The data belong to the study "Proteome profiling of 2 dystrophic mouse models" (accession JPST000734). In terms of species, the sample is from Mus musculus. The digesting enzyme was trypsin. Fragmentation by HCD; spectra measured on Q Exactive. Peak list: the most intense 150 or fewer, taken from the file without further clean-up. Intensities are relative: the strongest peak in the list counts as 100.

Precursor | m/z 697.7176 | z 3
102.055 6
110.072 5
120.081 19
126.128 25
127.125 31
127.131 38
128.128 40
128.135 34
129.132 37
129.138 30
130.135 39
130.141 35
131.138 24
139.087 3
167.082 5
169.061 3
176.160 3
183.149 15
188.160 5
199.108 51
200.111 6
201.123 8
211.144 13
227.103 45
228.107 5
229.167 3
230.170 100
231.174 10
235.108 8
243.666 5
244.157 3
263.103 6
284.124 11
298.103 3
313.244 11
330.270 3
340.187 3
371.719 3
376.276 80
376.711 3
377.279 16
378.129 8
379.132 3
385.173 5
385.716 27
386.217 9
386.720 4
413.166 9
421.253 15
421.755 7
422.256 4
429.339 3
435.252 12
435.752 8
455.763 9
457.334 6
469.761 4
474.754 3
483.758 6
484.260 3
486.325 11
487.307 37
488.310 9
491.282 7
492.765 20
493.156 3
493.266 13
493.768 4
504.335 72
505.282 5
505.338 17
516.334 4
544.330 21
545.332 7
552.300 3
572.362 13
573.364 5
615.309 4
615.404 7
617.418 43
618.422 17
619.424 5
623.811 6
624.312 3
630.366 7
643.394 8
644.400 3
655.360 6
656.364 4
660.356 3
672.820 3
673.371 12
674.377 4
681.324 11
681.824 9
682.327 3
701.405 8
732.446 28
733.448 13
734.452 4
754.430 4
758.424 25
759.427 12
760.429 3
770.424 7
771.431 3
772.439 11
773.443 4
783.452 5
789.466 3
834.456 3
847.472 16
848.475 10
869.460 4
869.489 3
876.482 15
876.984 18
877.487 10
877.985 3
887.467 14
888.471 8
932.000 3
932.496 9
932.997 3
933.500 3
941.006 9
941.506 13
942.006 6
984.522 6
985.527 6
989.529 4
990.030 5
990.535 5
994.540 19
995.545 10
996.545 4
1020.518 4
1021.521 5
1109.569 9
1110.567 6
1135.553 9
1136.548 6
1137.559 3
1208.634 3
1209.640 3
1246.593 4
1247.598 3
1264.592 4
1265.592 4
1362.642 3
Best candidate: IPEGEK[TMT6plex]VDFDDIQK[TMT6plex] (99%)
PTMs: a TMT 6/10/11-plex tag on K6 and a TMT 6/10/11-plex tag on K14 | Formula: C88[13C]8H153N19[15N]2O30 | Cleavages seen: 12 of 13 | Source protein: Troponin T, fast skeletal muscle (Tnnt3, Q9QZ47) | Location: 62-75 | Species: Mus musculus | Neutral mass: 2090.131 Da
Fragment matches: 230.170 is intact tag; 376.276 is y1; 504.335 is y2; 617.418 is y3; 128.128 is reporter; 130.135 is reporter; 127.131 is reporter; 129.132 is reporter; 487.307 is y2-NH3; 130.141 is reporter; 128.135 is reporter; 127.125 is reporter; 129.138 is reporter; 732.446 is y4; 126.128 is reporter; 131.138 is reporter; 544.330 is int GEK[TMT6plex]; 994.540 is y6; 120.081 is F immonium; 876.984 is y11(2+) M+1; 618.422 is y3 M+1; 505.338 is y2 M+1; 847.472 is y5; 377.279 is y1 M+1; 183.149 is a2; 876.482 is y11(2+); 733.448 is y4 M+1; 211.144 is b2; 941.506 is y12(2+) M+1; 572.362 is int K[TMT6plex]VD; 673.371 is int EGEK[TMT6plex]; 284.124 is int PEG; 486.325 is y2-H2O; 231.174 is intact tag M+1; 995.545 is y6 M+1; 848.475 is y5 M+1; 877.487 is y11(2+) M+2; 488.310 is y2-NH3 M+1; 932.496 is y12-NH3(2+); 941.006 is y12(2+); 413.166 is int PEGE; 1109.569 is y7; 701.405 is int EK[TMT6plex]VD; 378.129 is int DFD; 643.394 is int GEK[TMT6plex]V; 545.332 is int GEK[TMT6plex] M+1; 770.424 is int PEGEK[TMT6plex]; 1110.567 is y7 M+1; 102.055 is E immonium; 942.006 is y12(2+) M+2; 783.452 is y9(2+); 990.030 is y13(2+) M+1; 619.424 is y3 M+2; 990.535 is y13(2+) M+2; 573.364 is int K[TMT6plex]VD M+1; 989.529 is y13(2+); 674.377 is int EGEK[TMT6plex] M+1; 996.545 is y6 M+2; 734.452 is y4 M+2; 340.187 is b3; 932.997 is y12-NH3(2+) M+1; 869.489 is int PEGEK[TMT6plex]V; 771.431 is int PEGEK[TMT6plex] M+1; 244.157 is y2-NH3(2+); 644.400 is int GEK[TMT6plex]V M+1; 1208.634 is y8; 932.000 is y12-H2O(2+); 493.156 is int DFDD; 1209.640 is y8 M+1; 933.500 is y12-NH3(2+) M+2; 877.985 is y11(2+) M+3; 379.132 is int DFD M+1